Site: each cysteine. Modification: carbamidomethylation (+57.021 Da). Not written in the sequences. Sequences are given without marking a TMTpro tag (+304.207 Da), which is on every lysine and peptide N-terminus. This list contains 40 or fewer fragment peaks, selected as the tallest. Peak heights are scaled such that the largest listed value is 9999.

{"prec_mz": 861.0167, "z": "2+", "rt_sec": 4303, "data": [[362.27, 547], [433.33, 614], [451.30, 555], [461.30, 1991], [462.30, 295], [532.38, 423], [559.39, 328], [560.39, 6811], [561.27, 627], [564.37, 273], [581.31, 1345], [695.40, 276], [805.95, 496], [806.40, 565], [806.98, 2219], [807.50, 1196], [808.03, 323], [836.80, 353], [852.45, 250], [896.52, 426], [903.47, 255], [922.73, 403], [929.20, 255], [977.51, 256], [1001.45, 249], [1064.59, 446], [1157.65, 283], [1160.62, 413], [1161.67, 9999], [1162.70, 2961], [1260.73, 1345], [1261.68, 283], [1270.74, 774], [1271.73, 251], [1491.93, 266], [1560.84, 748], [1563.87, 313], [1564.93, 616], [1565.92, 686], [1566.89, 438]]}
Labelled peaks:
  451.30 y1 +K
  564.37 y2 +L
  695.40 y3 +M
  896.52 y5 +SN
  1064.59 y7 +PA
  1161.67 y8 +P
  581.31 y8++
  1260.73 y9 +V
  362.27 b1 +G
  461.30 b2 +V
  560.39 b3 +V
  1157.65 b9
  1270.74 b10 +L
  807.50 b6-H2O
  532.38 a3
  462.30 b2 M+1
  561.27 b3 M+1
  1162.70 y8 M+1
  1261.68 y9 M+1
  1271.73 b10 M+1
Best match: GVVPPASNMLK 99%
Formula: C65[13C]14H135N15[15N]4O20S
Calculated mass: 1720.0203 Da
Error: -0.8 ppm
Share of listed intensity explained: 76%
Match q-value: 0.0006
Protein: Cysteine-rich secretory protein 1 (CRISP1, Q9XSD3)
Protein positions: 54-64
Precursor neutral mass: 1720.019 Da

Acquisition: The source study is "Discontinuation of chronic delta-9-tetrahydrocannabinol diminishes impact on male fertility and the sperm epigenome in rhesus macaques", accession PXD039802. The sample originates from Macaca mulatta. Recorded for this sample: run type: fraction series; material: seminal fluid; mixed conditions: pre-THC, moderate THC, heavy THC and post-discontinuation samples plus pooled reference. Digested with trypsin. Instrument: Orbitrap Fusion. The fragment scans are low resolution (about ±0.5 m/z).